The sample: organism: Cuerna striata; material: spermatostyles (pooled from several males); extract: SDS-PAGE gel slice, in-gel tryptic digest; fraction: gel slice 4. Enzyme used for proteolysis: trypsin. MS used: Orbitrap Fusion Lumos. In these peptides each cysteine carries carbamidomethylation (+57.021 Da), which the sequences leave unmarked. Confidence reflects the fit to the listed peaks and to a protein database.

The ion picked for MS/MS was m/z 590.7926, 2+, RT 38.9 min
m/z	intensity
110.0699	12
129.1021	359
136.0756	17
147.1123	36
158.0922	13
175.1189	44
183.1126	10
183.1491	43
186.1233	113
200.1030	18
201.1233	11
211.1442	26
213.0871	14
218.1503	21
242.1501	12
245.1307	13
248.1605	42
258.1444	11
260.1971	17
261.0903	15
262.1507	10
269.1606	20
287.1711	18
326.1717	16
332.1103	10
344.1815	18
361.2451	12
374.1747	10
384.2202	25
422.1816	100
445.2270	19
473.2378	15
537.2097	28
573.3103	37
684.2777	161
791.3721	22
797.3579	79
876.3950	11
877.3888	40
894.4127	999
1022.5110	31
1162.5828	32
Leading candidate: TGKPIFDCSR
P(correct): 99%
Modifications: only the fixed ones
Formula: C50H81N15O16S
Theoretical neutral mass: 1179.5706 Da
Error: +0.0 ppm
Explained intensity: 69%
Observed mass: 1179.571 Da
Matched peaks: y1 175.1189, y2 262.1507, y3 422.1816, y4 537.2097, y5 684.2777, y6 797.3579, y7 894.4127, y8 1022.5110, b3 287.1711, b4 384.2202, y1-NH3 158.0922, y7-H2O 876.3950, y7-NH3 877.3888, b3-H2O 269.1606, int. PI-CO 183.1491, int. GK 186.1233, int. PI 211.1442, int. PIFD 473.2378